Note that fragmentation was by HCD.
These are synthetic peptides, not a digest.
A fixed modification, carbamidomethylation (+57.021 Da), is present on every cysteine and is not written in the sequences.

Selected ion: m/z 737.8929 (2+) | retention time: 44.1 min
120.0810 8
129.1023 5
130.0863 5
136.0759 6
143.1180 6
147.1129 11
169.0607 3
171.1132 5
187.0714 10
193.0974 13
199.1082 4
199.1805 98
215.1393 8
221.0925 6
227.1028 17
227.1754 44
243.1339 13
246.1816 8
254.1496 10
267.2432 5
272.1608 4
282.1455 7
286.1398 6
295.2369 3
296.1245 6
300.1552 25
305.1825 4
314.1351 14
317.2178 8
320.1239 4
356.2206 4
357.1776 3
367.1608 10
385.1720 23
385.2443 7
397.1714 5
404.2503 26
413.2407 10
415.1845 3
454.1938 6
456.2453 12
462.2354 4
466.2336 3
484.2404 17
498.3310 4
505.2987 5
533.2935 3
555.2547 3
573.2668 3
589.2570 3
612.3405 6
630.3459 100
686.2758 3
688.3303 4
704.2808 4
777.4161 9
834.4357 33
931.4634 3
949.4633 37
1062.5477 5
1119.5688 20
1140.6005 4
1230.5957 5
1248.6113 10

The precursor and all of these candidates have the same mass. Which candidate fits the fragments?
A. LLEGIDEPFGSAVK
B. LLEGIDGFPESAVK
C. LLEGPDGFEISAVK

The answer is LLEGIDGFPESAVK, option B.

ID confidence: 99%
Peak identities: 120.0810 Imm-F, 129.1023 y1-H2O, 130.0863 y1-NH3, 143.1180 internal GI-CO, 147.1129 y1, 169.0607 internal EG-H2O, 171.1132 internal GI, 187.0714 internal EG, 199.1082 internal PE-CO, 199.1805 a2, 215.1393 internal LE-CO, 227.1028 internal PE, 227.1754 b2, 243.1339 internal LE, 246.1816 y2, 282.1455 internal LEG-H2O, 286.1398 internal GID, 296.1245 internal PES-H2O, 300.1552 internal LEG, 314.1351 internal PES, 317.2178 y3, 320.1239 internal DGF, 356.2206 b3, 385.1720 internal PESA, 385.2443 a4, 404.2503 y4, 413.2407 b4, 415.1845 internal EGID, 466.2336 y9-H2O^2, 484.2404 internal PESAV, 533.2935 y5, 612.3405 y6-H2O, 630.3459 y6, 777.4161 y7, 834.4357 y8, 949.4633 y9, 1062.5477 y10, 1119.5688 y11, 1230.5957 y12-H2O, 1248.6113 y12